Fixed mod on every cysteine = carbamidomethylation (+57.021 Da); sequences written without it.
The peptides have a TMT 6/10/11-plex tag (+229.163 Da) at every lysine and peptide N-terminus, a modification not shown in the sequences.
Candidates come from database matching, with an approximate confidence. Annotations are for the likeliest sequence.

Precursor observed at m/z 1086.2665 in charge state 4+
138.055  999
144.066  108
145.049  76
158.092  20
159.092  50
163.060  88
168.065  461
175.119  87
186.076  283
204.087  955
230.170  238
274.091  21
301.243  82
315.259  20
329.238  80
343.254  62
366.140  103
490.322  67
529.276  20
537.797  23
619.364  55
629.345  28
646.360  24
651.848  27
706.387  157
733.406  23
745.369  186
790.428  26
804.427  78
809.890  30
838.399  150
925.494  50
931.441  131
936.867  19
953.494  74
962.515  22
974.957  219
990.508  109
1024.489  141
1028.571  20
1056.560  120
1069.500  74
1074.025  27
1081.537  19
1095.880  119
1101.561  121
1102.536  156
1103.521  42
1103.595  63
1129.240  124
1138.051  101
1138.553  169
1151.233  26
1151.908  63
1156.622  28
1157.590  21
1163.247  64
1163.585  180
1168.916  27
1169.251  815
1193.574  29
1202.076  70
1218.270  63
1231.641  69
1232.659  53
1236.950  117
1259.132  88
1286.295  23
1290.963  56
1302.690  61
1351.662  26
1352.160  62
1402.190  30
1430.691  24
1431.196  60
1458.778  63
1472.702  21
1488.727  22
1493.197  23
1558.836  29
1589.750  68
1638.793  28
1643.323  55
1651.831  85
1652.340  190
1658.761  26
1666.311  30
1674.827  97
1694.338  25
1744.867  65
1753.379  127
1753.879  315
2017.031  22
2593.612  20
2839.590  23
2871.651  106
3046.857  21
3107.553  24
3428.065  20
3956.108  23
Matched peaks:
- 175.119: y1+ +R
- 706.387: y6+
- 745.369: y13++
- 809.890: y14++ +E
- 838.399: y15++ +G
- 931.441: y16++ +W
- 974.957: y17++ +S
- 1024.489: y18++ +V
- 1074.025: y19++ +V
- 1102.536: y20++ +G
- 1138.051: y21++ +A
- 1202.076: y22++ +Q
- 1351.662: y24++ +WL
- 1402.190: y25++ +T
- 1430.691: y26++ +G
- 329.238: b1+ +V
- 1028.571: b7+
- 1156.622: b9+ +AG
- 158.092: y1-NH3+
- 1056.560: y9-NH3+
- 1472.702: y13-NH3+
- 1658.761: y15-NH3+
- 1193.574: y22-NH3++
- 301.243: a1+
- 138.055: oxonium HexNAc fragment
- 144.066: oxonium HexNAc fragment
- 168.065: oxonium HexNAc-2H2O
- 186.076: oxonium HexNAc-H2O
- 204.087: oxonium HexNAc
- 366.140: oxonium HexHexNAc
- 1101.561: Y0+++
- 1169.251: Y1+++
- 1236.950: Y2+++
- 1290.963: Y3+++
- 1651.831: Y0++
- 1753.379: Y1++
- 529.276: internal-TWLQ
- 159.092: immonium W
- 230.170: whole tag
- 1138.553: y21++ iso1
- 1352.160: y24++ iso1
- 1431.196: y26++ iso1
- 1652.340: Y0++ iso1
- 1753.879: Y1++ iso1
Ranked matches:
1. VNGTWLQAGVVSWGEGCAQPNRPGIYTR plus an N-glycan near 1038 Da; its composition is open, taking the precursor as the M+1 isotope peak [90%]

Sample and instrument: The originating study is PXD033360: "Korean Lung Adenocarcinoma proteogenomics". This sample is of Homo sapiens origin. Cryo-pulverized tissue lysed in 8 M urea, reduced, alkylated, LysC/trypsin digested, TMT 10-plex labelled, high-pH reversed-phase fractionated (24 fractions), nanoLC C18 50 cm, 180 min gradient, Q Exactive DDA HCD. The sample: material: lung tissue; clinical group: never-smoker lung adenocarcinoma without EGFR or ALK alteration; extract: tryptic peptides, high-pH reversed-phase fraction, global proteome; fraction: 8. The proteins underwent trypsin digestion. The measurements used Q Exactive as the mass spectrometer and HCD for fragmentation.